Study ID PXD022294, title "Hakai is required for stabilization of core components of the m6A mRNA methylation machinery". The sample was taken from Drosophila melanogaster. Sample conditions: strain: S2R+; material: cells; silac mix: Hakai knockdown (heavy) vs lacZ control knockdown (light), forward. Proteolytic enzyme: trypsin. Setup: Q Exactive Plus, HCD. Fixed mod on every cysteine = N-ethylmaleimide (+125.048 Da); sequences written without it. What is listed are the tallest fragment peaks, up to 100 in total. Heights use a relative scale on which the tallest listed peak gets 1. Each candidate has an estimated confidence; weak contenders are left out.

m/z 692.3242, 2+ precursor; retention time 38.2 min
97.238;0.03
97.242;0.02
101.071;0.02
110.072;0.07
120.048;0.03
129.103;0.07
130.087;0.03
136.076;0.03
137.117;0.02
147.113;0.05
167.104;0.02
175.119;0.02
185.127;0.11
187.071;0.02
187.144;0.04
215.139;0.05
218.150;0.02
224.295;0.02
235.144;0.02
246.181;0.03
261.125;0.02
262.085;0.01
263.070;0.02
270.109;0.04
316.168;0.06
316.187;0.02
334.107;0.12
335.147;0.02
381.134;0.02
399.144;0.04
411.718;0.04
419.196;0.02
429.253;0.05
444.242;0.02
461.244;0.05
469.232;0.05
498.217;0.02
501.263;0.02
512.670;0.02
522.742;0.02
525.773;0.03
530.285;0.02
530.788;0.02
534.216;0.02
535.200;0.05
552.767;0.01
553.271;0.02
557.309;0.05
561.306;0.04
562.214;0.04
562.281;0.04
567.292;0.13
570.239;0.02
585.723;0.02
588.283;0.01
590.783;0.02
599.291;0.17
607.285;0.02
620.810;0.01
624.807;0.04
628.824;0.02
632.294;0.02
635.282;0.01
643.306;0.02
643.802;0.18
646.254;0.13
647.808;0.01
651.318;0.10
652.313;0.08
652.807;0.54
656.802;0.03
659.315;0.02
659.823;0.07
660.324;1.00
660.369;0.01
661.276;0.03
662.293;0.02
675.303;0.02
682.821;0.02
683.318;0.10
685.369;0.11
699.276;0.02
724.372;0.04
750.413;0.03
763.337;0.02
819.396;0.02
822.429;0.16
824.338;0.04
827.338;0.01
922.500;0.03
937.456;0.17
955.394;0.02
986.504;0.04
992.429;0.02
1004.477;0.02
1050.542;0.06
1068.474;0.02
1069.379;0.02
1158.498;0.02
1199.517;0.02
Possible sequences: {"ADM[Oxidation]IDHQQLMR[Label:13C(6)15N(4)]": "99%"}
Molecular formula: C49[13C]6H92N14[15N]4O19S2 | Calculated monoisotopic mass: 1382.6310 Da | Intensity explained: 52% | Species: Drosophila melanogaster | Neutral mass: 1382.634 Da | Stretches of unproven order: none
Marked peaks: Q immonium 101.071, H immonium 110.072, y1 185.127, b2 187.071, b3-CH4SO 270.109, y2 316.168, b3 334.107, y6²⁺ 411.718, y3 429.253, y7²⁺ 469.232, b5-CH4SO 498.217, y8²⁺ 525.773, y4 557.309, b5 562.214, y9-CH4SO²⁺ 567.292, y9-NH3²⁺ 590.783, y9²⁺ 599.291, y10-CH4SO²⁺ 624.807, b6-CH4SO 635.282, y10²⁺ 656.802, precursor-CH4SO²⁺ 660.324, precursor-H2O²⁺ 683.318, y5 685.369, b6 699.276, b7-CH4SO 763.337, y6 822.429, b7 827.338, y7 937.456, b8 955.394, b9-CH4SO 1004.477, y8 1050.542, b9 1068.474, b10 1199.517